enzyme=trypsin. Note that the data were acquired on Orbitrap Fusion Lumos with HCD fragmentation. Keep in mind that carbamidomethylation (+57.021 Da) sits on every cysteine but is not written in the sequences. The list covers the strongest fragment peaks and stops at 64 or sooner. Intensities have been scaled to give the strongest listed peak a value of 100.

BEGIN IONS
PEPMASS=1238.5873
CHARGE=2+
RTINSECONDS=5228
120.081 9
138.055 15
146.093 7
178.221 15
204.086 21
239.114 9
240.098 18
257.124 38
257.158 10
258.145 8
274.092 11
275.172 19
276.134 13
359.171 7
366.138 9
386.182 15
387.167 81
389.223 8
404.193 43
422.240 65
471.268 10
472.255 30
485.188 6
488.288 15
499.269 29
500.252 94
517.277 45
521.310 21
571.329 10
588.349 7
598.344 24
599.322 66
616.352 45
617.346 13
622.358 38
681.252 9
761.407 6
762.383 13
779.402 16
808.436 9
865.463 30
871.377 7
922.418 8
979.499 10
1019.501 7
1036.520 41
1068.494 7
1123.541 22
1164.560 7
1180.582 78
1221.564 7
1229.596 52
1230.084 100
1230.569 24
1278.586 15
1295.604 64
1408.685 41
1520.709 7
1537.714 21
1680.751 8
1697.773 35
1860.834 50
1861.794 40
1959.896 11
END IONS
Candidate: QQFLVYCEIDGSGNGWTVFQK 0.99
Modified residues: only the fixed ones
Mass error: +2.9 ppm
Matched intensity: 84%
Neutral mass: 2475.160 Da
Marked peaks:
mz,ion
1230.084,parent-NH3^2
500.252,b4-NH3
387.167,b3-NH3
1180.582,y11
599.322,b5-NH3
422.240,y3
1295.604,y12
1229.596,parent-H2O^2
1860.834,y16
517.277,b4
616.352,b5
404.193,b3
1408.685,y13
1036.520,y9
257.124,b2
622.358,y5
1697.773,y15
865.463,y7
499.269,b4-H2O
598.344,b5-H2O
1123.541,y10
1537.714,y14
521.310,y4
275.172,y2
240.098,b2-NH3
779.402,b6
1278.586,b10-H2O
386.182,b3-H2O
488.288,internal QFLV
762.383,b6-NH3
276.134,internal QF
1959.896,y17
979.499,y8
120.081,immonium F
239.114,b2-H2O
808.436,y6
1680.751,y15-NH3
258.145,y2-NH3
922.418,b7-NH3
588.349,a5
1164.560,b9-NH3
1520.709,y14-NH3
1019.501,y9-NH3
1068.494,b8
761.407,b6-H2O